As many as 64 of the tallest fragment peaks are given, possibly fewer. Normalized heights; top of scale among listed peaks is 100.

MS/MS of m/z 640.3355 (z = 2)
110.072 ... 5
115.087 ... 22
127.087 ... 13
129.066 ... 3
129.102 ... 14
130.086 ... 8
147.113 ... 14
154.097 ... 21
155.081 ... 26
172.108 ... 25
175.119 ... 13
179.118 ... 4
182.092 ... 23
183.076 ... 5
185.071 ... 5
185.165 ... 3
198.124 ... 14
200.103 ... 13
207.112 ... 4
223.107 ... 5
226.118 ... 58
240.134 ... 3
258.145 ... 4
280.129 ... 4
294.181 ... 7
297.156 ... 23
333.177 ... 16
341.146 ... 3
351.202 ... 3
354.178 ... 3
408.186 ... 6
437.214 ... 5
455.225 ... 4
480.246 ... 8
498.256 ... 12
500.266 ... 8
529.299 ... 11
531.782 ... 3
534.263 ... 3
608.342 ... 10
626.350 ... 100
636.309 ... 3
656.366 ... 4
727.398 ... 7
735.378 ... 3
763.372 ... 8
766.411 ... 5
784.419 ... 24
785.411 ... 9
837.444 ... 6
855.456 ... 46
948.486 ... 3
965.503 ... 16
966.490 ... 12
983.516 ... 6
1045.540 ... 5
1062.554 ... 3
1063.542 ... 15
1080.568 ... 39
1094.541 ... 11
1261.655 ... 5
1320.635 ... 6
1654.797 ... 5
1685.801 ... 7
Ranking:
1. QAPQAGTPPVGEK	0.99
Modified residues: none
Formula: C55H90N16O19
Calculated mass: 1278.6568 Da
Error: -0.3 ppm
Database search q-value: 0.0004
Neutral mass: 1278.656 Da
Order taken from the database: Q1-A2, P9-V10, G11-E12
Fragment annotation: 626.35: y6, 226.12: int. PQ, 855.46: y9, 1080.57: y11, 172.11: a2, 784.42: y8, 182.09: b2-H2O, 297.16: b3, 333.18: y3, 965.50: y10-H2O, 1063.54: y11-NH3, 129.10: y1-H2O, 147.11: y1, 198.12: int. PQ-CO, 200.10: b2, 966.49: y10-NH3, 529.30: y5, 608.34: y6-H2O, 480.25: int. PPVGE, 130.09: y1-NH3, 727.40: y7, 294.18: int. PPV, 408.19: b4-NH3, 983.52: y10, 837.44: y9-H2O, 766.41: y8-H2O, 183.08: b2-NH3, 280.13: b3-NH3, 455.23: int. PQAGT, 258.15: y2-H2O, 354.18: int. PQAG, 129.07: int. AG, 636.31: b7-H2O, 1062.55: y11-H2O, 531.78: y11-H2O^2, 351.20: int. PPVG

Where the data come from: The study's record names Spodoptera frugiperda and Trichoplusia ni. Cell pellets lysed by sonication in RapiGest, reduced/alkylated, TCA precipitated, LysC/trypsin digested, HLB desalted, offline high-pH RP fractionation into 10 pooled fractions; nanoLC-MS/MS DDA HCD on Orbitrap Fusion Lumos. The protease here was trypsin. These are deconvoluted peaks, so an ion of higher charge, the precursor included, can appear at its 1+ m/z.